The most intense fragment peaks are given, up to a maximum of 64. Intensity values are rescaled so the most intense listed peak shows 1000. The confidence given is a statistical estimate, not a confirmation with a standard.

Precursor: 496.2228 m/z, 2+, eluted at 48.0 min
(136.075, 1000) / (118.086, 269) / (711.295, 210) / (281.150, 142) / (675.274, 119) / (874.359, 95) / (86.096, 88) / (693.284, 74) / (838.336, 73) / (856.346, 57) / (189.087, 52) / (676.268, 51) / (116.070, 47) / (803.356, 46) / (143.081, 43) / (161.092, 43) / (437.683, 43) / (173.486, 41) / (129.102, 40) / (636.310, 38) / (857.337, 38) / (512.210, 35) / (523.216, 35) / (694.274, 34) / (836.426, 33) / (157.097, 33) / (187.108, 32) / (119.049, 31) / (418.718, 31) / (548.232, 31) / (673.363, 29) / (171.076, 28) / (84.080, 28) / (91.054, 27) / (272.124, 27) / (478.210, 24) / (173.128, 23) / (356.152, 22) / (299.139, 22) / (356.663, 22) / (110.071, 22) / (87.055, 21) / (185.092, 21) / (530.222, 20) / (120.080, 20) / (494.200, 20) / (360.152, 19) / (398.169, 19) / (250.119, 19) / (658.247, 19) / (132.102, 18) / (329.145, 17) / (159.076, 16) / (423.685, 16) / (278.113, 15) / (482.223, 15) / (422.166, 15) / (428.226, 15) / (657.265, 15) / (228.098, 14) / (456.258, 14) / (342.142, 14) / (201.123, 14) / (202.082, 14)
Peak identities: 87.055 N immonium; 118.086 y(1)+; 136.075 Y immonium; 159.076 TG internal; 161.092 a(2)+; 171.076 b(2)-H2O+; 189.087 b(2)+; 202.082 SN internal; 250.119 NY-CO internal; 272.124 b(3)-H2O+; 278.113 NY internal; 281.150 y(2)+; 329.145 b(4)-H2O+; 360.152 TGSN internal; 422.166 GSNY internal; 530.222 b(6)-H2O+; 548.232 b(6)+; 693.284 b(7)-H2O+; 694.274 b(7)-NH3+; 711.295 b(7)+; 803.356 y(7)+; 856.346 b(8)-H2O+; 857.337 b(8)-NH3+; 874.359 b(8)+
Candidate: STTGSNYYV (0.99)
Calculated monoisotopic mass: 990.4294 Da
Backbone bonds with an ion: 4 of 8
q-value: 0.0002
Protein match: 26S proteasome regulatory subunit 6B (PSMC4, P43686)
Residues: 105-113
Species: Homo sapiens
Observed mass: 990.431 Da
Order taken from the database: S1-T2, T3-N6

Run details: Sample organism: Homo sapiens. Recorded for this sample: run type: fraction series; strain: SK-N-MC expressing HLA-A*02:01; material: cells; health: Ewing sarcoma; treatment: interferon gamma; dose: 100 IU/mL; time: 24 h; extract: HLA class I peptides (bb7.2 immunoprecipitation); fraction: 3. Take into account that no protease digestion was applied to these peptides. Data were collected with HCD fragmentation on Orbitrap Fusion.